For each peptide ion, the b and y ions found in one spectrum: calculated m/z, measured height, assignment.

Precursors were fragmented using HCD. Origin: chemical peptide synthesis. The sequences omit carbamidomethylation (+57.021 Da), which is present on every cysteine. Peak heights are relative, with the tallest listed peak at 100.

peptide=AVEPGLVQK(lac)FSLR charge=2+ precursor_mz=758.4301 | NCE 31
```text
"171.113","59" <b2>
"175.119","100" <y1>
"288.203","13" <y2>
"375.235","11" <y3>
"454.230","13" <b5>
"522.303","23" <y4>
"567.314","2" <b6>
"608.856","48" <y10++>
"671.374","4" <b12++>
"722.420","30" <y5>
"850.478","42" <y6>
"949.547","30" <y7>
"1062.631","17" <y8>
"1119.652","15" <y9>
"1141.625","2" <b10>
"1216.705","44" <y10>
"1345.747","2" <y11>
```

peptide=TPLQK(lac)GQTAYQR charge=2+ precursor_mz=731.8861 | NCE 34
```text
"175.119","21" <y1>
"199.108","22" <b2>
"303.178","10" <y2>
"312.192","22" <b3>
"440.250","20" <b4>
"466.241","12" <y3>
"512.265","3" <y8++>
"537.278","14" <y4>
"576.294","5" <y9++>
"632.836","2" <y10++>
"638.326","20" <y5>
"640.366","6" <b5>
"681.362","20" <y11++>
"766.384","10" <y6>
"823.406","100" <y7>
"825.446","2" <b7>
"1023.522","87" <y8>
"1151.580","55" <y9>
"1264.664","34" <y10>
"1361.717","3" <y11>
```

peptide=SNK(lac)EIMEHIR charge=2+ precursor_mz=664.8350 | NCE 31
```text
"175.119","51" <y1>
"202.082","28" <b2>
"288.203","27" <y2>
"399.718","5" <y6++>
"402.198","54" <b3>
"425.262","34" <y3>
"452.708","1" <b7++>
"531.241","29" <b4>
"554.305","38" <y4>
"564.297","25" <y8++>
"621.319","21" <y9++>
"644.325","12" <b5>
"685.345","100" <y5>
"798.429","81" <y6>
"904.408","2" <b7>
"927.472","87" <y7>
"1041.467","5" <b8>
"1127.588","32" <y8>
"1154.551","2" <b9>
```

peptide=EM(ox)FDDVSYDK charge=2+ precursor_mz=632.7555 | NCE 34
```text
"147.113","56" <y1>
"262.140","61" <y2>
"277.085","18" <b2>
"425.203","41" <y3>
"512.235","89" <y4>
"568.234","3" <y9++>
"611.304","38" <y5>
"726.330","50" <y6>
"841.357","57" <y7>
"988.426","100" <y8>
```

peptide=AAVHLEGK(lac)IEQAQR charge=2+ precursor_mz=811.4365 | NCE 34
```text
"143.081","7" <b2>
"175.119","62" <y1>
"242.150","27" <b3>
"379.209","41" <b4>
"492.293","24" <b5>
"502.273","15" <y4>
"621.336","10" <b6>
"631.316","18" <y5>
"690.865","40" <y11++>
"744.400","11" <y6>
"944.516","10" <y7>
"1001.537","57" <y8>
"1130.580","100" <y9>
"1243.664","87" <y10>
"1248.658","8" <b11>
"1380.723","19" <y11>
```

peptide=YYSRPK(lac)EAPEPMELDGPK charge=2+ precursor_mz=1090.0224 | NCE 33
```text
"147.113","7" <y1>
"244.166","35" <y2>
"301.187","100" <y3>
"327.134","4" <b2>
"416.214","26" <y4>
"529.298","17" <y5>
"570.267","15" <b4>
"658.341","6" <y6>
"825.877","4" <b13++>
"867.436","5" <b6>
"886.434","24" <y8>
"996.479","15" <b7>
"1067.516","15" <b8>
"1112.529","8" <y10>
"1183.566","9" <y11>
"1293.611","36" <b10>
"1521.704","5" <b12>
"1609.778","4" <y14>
"1650.747","11" <b13>
"1878.858","33" <b15>
"1935.879","7" <b16>
```

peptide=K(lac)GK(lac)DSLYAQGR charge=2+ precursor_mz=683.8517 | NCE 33
```text
"175.119","13" <y1>
"232.140","27" <y2>
"258.145","24" <b2>
"360.199","23" <y3>
"431.236","56" <y4>
"458.261","63" <b3>
"555.283","7" <y9++>
"573.288","22" <b4>
"594.299","65" <y5>
"660.320","4" <b5>
"707.383","32" <y6>
"773.404","4" <b6>
"794.416","74" <y7>
"909.442","100" <y8>
"936.467","3" <b7>
"1007.504","1" <b8>
"1109.559","45" <y9>
"1135.563","1" <b9>
"1166.580","94" <y10>
```